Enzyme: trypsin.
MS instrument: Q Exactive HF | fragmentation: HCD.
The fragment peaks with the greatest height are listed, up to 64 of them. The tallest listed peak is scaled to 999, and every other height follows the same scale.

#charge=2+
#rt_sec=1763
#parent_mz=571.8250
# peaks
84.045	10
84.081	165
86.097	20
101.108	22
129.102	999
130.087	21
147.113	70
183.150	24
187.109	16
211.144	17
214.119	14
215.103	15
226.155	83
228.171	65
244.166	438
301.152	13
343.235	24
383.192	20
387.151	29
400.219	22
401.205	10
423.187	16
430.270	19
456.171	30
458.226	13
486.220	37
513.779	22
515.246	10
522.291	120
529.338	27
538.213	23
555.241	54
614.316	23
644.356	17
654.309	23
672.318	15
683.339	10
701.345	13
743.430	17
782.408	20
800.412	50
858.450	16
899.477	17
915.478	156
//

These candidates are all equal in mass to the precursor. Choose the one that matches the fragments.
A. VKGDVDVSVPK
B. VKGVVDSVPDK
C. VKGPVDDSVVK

A: VKGDVDVSVPK. Matched b and y ions by option: 15 for A, 5 for B and 5 for C.

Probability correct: 0.99
Identified fragments:
y1-H2O 129.10
y2 244.17
imm K-NH3 84.08
y9 915.48
y10++ 522.29
y2-H2O 226.16
y1 147.11
b2 228.17
b8 800.41
int(GDVD) 387.15
y5 529.34
y3 343.24
b6 614.32
b4 400.22
y10-NH3++ 513.78
imm K 101.11
y1-NH3 130.09
b4-NH3 383.19
b8-H2O 782.41
y4 430.27
y6 644.36
b2-NH3 211.14
y7 743.43
b9 899.48
y8 858.45
int(VS) 187.11
int(DV) 215.10
int(KGD) 301.15
int(VDVS) 401.21